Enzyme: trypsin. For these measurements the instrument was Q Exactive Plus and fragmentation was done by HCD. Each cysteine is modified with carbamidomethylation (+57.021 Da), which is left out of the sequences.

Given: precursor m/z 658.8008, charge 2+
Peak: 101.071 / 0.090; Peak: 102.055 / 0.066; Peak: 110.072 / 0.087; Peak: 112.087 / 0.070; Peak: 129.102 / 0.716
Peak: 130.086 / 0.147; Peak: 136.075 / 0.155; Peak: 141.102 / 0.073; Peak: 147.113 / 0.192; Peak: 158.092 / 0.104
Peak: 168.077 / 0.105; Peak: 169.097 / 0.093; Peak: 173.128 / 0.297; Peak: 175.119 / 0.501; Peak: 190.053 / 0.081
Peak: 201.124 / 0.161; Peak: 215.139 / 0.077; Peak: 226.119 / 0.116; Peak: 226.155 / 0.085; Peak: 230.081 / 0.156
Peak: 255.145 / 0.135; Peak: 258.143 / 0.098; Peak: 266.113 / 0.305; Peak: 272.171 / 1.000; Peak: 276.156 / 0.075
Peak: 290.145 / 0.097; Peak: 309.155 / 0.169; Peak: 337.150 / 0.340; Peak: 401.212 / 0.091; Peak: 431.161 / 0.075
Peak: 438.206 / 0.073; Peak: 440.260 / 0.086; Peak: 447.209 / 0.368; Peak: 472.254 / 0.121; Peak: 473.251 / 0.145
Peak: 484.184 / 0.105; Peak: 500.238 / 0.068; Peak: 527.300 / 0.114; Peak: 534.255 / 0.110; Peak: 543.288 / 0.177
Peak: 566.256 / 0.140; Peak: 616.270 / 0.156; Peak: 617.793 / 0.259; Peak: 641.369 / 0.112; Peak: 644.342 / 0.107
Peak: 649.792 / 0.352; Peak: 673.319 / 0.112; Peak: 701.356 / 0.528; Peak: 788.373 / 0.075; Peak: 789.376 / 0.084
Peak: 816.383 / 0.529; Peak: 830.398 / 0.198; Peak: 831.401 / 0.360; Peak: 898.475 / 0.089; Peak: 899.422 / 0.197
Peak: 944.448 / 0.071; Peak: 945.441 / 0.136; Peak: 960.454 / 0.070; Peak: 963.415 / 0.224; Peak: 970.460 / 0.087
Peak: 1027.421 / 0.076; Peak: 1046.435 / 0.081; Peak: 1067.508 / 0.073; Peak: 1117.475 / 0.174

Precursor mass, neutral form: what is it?
1315.587 Da, the result of (m/z minus 1.00728) times 2.

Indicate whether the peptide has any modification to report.
Yes, specifically oxidation on M5.

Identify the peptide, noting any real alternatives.
- QGPAM(ox)DGTAAEPR (confidence 0.99)

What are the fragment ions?
101.071 [a1] | 102.055 [Imm-E] | 112.087 [Imm-R-NH3] | 141.102 [int(PA-CO)] | 158.092 [a2] | 168.077 [b2-H2O] | 169.097 [int(PA)] | 175.119 [y1] | 226.119 [int(GPA)] | 255.145 [a3] | 266.113 [b3-NH3] | 272.171 [y2] | 337.150 [b4-NH3] | 401.212 [y3] | 431.161 [int(PAM(ox)D)] | 472.254 [y4] | 484.184 [b5-NH3] | 534.255 [y11-CH4SO(2+)] | 543.288 [y5] | 566.256 [y11(2+)] | 644.342 [y6] | 649.792 [precursor-H2O(2+)] | 701.356 [y7] | 816.383 [y8] | 899.422 [y9-CH4SO] | 963.415 [y9] | 970.460 [y10-CH4SO] | 1027.421 [b11-H2O] | 1067.508 [y11-CH4SO]

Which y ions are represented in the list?
y1, y2, y3, y4, y5, y6, y7, y8, y9 and y11.

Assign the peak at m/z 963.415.
m/z 963.415 represents y9, namely the last 9 residues (MDGTAAEPR), charge 1+.